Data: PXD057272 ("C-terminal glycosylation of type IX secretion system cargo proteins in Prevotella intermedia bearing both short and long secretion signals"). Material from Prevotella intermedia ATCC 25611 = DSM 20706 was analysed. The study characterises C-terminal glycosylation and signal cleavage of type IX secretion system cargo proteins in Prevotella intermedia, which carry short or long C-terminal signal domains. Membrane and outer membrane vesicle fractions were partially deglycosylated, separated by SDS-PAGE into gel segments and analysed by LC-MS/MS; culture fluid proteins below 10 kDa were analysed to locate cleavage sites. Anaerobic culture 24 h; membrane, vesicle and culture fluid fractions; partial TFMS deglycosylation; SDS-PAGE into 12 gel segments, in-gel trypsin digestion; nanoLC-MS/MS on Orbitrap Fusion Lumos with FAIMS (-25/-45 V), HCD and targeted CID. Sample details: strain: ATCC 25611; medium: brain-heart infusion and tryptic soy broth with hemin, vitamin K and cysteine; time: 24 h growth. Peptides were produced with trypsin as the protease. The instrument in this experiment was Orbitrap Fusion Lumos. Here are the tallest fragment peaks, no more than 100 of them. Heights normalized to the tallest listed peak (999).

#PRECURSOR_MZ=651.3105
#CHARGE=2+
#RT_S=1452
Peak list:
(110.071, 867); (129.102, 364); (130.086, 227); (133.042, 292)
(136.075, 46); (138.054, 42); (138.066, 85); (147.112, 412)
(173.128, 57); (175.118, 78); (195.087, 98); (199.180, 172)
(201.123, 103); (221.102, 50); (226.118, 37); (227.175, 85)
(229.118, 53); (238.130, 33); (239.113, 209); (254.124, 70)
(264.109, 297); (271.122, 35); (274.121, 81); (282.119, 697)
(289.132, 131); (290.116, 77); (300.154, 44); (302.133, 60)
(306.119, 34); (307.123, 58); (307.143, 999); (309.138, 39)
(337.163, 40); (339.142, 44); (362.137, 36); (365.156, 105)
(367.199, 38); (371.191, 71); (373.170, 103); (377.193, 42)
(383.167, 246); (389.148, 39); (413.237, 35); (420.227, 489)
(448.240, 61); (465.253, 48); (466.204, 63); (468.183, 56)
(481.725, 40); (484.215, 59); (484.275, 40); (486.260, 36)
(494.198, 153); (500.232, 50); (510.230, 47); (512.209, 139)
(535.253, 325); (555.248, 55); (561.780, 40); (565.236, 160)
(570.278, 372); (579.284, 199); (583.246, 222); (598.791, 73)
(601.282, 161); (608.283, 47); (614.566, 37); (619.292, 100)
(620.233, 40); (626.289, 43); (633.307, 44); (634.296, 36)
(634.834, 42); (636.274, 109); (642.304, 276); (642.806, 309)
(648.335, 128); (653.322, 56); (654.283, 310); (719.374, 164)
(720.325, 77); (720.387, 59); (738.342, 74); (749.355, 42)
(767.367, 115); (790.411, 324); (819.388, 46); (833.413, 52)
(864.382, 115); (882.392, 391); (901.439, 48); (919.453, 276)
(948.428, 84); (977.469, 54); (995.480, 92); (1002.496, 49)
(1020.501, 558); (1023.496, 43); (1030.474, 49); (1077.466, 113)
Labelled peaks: 147.112 y1 +K; 307.143 y2 +C(cam); 420.227 y3 +L; 535.253 y4 +D; 648.335 y5 +I; 719.374 y6 +A; 790.411 y7 +A; 919.453 y8 +E; 1020.501 y9 +T; 579.284 y10++ +H; 282.119 b3 +SGH; 383.167 b4 +T; 512.209 b5 +E; 583.246 b6 +A; 654.283 b7 +A; 767.367 b8 +I; 882.392 b9 +D; 995.480 b10 +L; 129.102 y1-H2O; 130.086 y1-NH3; 289.132 y2-H2O; 290.116 y2-NH3; 901.439 y8-H2O; 1002.496 y9-H2O; 570.278 y10-H2O++; 598.791 y11-H2O++; 264.109 b3-H2O; 365.156 b4-H2O; 494.198 b5-H2O; 565.236 b6-H2O; 636.274 b7-H2O; 749.355 b8-H2O; 864.382 b9-H2O; 977.469 b10-H2O; 254.124 a3; 484.215 a5; 555.248 a6; 626.289 a7; 642.304 precursor-H2O++; 195.087 int(GH); 201.123 int(ID-CO); 221.102 int(HT-H2O); 229.118 int(ID); 239.113 int(HT); 274.121 int(LC(cam)); 300.154 int(AID); 302.133 int(TEA); 371.191 int(AAID); 373.170 int(TEAA); 389.148 int(DLC(cam)); 413.237 int(AIDL); 110.071 H immonium; 133.042 C(cam) immonium; 642.806 precursor-H2O++ isotope
Likeliest peptide: SGHTEAAIDLC(cam)K
Est. probability: 0.99
Mods: carbamidomethylation on C11
Precursor error: -1.3 ppm
Matched intensity: 81%
Cleavages seen: 10 of 11
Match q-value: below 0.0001
Source protein: Riboflavin biosynthesis protein RibBA (ribBA, A0A2A6EET6)
Protein positions: 144-155
Measured neutral mass: 1300.606 Da